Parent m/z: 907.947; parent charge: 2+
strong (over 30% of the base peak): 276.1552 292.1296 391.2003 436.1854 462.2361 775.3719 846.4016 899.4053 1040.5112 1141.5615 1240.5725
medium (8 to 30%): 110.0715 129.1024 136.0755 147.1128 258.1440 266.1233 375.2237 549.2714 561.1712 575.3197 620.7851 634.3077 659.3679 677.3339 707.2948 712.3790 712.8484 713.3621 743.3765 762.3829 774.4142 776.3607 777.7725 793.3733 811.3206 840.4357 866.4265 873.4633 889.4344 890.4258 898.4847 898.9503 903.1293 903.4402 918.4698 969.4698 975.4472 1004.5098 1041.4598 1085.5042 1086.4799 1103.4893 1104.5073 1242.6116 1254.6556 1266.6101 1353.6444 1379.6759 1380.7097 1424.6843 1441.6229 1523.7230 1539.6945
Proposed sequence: YQVAIHQEAPEIC[Carbamidomethyl]EK
Certainty: near certain
Modifications: carbamidomethylation on C13
Monoisotopic mass: 1813.8669 Da
Explained intensity: 59%
Order not shown by the fragments: Y1-Q2, P10-E11
Assigned peaks:
147.11: y1
276.16: y2
436.19: y3
549.27: y4
775.37: y6
846.40: y7
975.45: y8
1240.57: y10
620.79: y10(2+)
1353.64: y11
677.33: y11(2+)
1424.68: y12
712.85: y12(2+)
762.38: y13(2+)
292.13: b2
391.20: b3
462.24: b4
575.32: b5
712.38: b6
840.44: b7
969.47: b8
1040.51: b9
1266.61: b11
129.10: y1-18
258.14: y2-18
1085.50: y9-18
1086.48: y9-17
266.12: internal HQ
110.07: imm. H
136.08: imm. Y

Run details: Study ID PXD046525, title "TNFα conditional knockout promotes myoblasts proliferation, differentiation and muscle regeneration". The analysed material came from Mus musculus. Sample details: material: primary myoblasts; genotype: floxed control (Tnf flox); time: 2 days differentiation; extract: cytoplasmic protein fraction. Peptides were generated by digestion with trypsin. Fragmentation by HCD; spectra measured on Orbitrap Exploris 480.